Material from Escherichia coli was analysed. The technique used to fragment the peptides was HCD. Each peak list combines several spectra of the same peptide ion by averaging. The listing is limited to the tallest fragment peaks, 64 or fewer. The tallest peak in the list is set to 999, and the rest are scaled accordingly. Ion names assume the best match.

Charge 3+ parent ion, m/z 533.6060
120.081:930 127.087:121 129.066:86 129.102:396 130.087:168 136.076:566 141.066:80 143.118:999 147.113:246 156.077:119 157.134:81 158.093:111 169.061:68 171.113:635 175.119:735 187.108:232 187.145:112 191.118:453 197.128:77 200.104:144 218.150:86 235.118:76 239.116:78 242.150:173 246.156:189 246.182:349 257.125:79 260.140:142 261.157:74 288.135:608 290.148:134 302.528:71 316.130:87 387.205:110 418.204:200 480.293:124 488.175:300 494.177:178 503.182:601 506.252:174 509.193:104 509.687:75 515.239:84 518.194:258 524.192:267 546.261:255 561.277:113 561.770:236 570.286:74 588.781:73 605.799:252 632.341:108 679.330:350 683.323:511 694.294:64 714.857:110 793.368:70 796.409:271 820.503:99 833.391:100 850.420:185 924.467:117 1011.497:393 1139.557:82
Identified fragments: 175.12 is y1 +R | 290.15 is y2 +D | 418.20 is y3 +Q | 546.26 is y4 +Q | 683.32 is y5 +H | 796.41 is y6 +L | 924.47 is y7 +Q | 1011.50 is y8 +S | 506.25 is y8(2+) | 1139.56 is y9 +Q | 570.29 is y9(2+) | 605.80 is y10(2+) +A | 679.33 is y11(2+) +F | 714.86 is y12(2+) +A | 171.11 is b2 +AV | 242.15 is b3 +A | 158.09 is y1-17 | 561.28 is y9-18(2+) | 561.77 is y9-17(2+) | 143.12 is a2 | 200.10 is internal AQ | 257.13 is internal QQ | 120.08 is imm. F
Peptide call: AVAFAQSQLHQQDR
Conf.: high, 99%
Modifications: none | Intensity explained: 49% | Organism: Escherichia coli | Residues the ladder does not order: A1-V2